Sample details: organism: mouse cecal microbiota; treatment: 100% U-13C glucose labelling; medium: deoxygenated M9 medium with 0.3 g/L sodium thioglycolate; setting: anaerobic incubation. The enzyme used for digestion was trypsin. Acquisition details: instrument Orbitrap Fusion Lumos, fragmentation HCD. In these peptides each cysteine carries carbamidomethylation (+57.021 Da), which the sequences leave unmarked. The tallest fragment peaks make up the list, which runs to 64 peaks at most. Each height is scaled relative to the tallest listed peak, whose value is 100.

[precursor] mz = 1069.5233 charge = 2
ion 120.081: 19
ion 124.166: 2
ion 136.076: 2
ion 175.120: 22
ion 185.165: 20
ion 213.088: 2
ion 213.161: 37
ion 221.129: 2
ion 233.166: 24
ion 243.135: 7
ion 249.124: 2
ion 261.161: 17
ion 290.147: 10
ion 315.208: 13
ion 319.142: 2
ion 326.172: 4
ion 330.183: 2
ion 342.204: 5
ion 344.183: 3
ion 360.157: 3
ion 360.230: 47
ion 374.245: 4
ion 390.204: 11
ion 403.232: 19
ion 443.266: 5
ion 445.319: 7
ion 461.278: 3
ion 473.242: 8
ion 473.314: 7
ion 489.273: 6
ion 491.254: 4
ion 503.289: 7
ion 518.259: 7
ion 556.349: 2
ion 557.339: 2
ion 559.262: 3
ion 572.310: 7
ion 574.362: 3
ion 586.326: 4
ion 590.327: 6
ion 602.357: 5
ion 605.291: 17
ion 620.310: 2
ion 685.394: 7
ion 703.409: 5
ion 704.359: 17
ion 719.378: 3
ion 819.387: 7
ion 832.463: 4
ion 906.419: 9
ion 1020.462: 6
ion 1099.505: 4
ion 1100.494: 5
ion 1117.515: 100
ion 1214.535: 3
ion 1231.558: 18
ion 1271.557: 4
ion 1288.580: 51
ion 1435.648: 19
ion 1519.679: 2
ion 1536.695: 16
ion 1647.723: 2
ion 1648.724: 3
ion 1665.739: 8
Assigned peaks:
m/z 175.120: y1
m/z 290.147: y2
m/z 403.232: y3
m/z 518.259: y4
m/z 605.291: y5
m/z 704.359: y6
m/z 819.387: y7
m/z 906.419: y8
m/z 1020.462: y9
m/z 1117.515: y10
m/z 559.262: y10++
m/z 1231.558: y11
m/z 1288.580: y12
m/z 1435.648: y13
m/z 1536.695: y14
m/z 1665.739: y15
m/z 213.161: b2
m/z 360.230: b3
m/z 473.314: b4
m/z 602.357: b5
m/z 703.409: b6
m/z 1099.505: y10-H2O
m/z 1100.494: y10-NH3
m/z 1214.535: y11-NH3
m/z 1271.557: y12-NH3
m/z 1519.679: y14-NH3
m/z 1647.723: y15-H2O
m/z 1648.724: y15-NH3
m/z 685.394: b6-H2O
m/z 832.463: b7-H2O
m/z 185.165: a2
m/z 445.319: a4
m/z 574.362: a5
m/z 221.129: internal TF-CO
m/z 233.166: internal LF-CO
m/z 243.135: internal IE
m/z 249.124: internal TF
m/z 261.161: internal LF
m/z 319.142: internal FGN
m/z 326.172: internal IET-H2O
m/z 344.183: internal IET
m/z 374.245: internal LFI
m/z 390.204: internal FIE
m/z 491.254: internal FIET
m/z 503.289: internal LFIE
m/z 120.081: imm F
Likeliest peptide: VLFIETFGNPNSDVSDIDR
Certainty: near certain, 99%
PTMs: none
Molecular formula: C94H144N24O33
Theoretical neutral mass: 2137.0328 Da
Precursor error: -0.3 ppm
Bond coverage: 17 of 18
Neutral mass: 2137.032 Da
Order taken from the database: V1-L2